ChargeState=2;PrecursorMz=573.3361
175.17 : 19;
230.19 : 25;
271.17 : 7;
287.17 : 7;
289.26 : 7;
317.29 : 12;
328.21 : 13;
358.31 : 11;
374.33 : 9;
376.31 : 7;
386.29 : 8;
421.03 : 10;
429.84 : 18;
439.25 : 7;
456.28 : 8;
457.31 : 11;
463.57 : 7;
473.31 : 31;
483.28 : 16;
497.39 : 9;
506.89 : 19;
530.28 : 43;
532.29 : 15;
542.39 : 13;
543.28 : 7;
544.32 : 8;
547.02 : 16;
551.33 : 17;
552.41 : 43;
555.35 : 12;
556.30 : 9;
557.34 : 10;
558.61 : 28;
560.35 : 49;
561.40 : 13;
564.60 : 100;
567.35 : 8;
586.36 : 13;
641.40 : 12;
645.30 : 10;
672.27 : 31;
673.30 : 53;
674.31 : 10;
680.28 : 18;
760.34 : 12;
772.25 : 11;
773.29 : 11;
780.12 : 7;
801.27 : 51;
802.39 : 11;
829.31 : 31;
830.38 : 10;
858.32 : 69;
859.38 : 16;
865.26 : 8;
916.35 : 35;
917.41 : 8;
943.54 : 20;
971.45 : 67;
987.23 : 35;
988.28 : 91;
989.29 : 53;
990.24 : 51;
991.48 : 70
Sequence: (+229.16)-SGWIQGLR
ID confidence: 99%
Chemical formula: C49[13C]4H85N14[15N]O13; Residues whose order the peaks leave open: none
Explained peaks: 175.17 is y1; 271.17 is y2-NH3; 289.26 is a1; 317.29 is b1; 328.21 is y3-NH3; 374.33 is b2; 473.31 is y4; 532.29 is a3; 542.39 is b3-H2O; 560.35 is b3; 561.40 is b3 isotope; 564.60 is prec-H2O++; 586.36 is y5; 673.30 is b4; 674.31 is b4 isotope; 772.25 is y6; 801.27 is b5; 802.39 is b5 isotope; 829.31 is y7; 830.38 is y7 isotope; 858.32 is b6; 859.38 is b6 isotope; 971.45 is b7

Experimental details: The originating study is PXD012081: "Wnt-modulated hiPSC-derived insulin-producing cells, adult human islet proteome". Species of origin: Homo sapiens. The sample: run type: fraction series; material: hiPSC-derived pancreatic endocrine cells and adult pancreatic islets (mixed in TMT pool); extract: basic pH reversed-phase peptide fraction. Digest: trypsin. Instrument used: Orbitrap Fusion. Fragmentation used: CID. MS2 resolution: low (0.5 m/z tolerance).